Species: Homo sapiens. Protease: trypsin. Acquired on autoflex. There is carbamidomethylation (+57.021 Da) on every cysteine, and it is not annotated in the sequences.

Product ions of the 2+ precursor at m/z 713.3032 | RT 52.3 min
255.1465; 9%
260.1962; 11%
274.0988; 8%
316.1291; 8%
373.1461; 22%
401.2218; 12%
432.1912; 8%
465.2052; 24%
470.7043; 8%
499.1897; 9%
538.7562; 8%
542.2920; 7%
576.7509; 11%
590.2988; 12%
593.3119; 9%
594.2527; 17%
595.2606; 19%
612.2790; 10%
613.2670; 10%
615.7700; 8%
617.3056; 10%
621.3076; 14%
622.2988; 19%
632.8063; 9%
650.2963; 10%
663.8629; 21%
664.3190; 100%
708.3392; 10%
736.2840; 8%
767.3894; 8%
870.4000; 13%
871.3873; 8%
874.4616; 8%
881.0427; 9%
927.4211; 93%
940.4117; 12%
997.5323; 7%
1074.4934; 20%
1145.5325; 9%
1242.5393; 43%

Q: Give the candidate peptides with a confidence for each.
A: IS(ph)AFGYLECSAK
Assignment confidence: firm

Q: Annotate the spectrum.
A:
465.2052,y4
594.2527,y5
870.4000,y7
927.4211,y8
1074.4934,y9
1145.5325,y10
499.1897,b4
401.2218,b4-H3PO4
621.3076,b6-H3PO4
664.3190,p-H3PO4²⁺

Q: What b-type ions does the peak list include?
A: b4.

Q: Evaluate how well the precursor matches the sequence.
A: The theoretical value, m/z 713.3096, yields a relative error of -9.0 ppm.

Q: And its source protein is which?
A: Rho-related GTP-binding protein RhoC (RHOC, P08134), residues 151 to 162.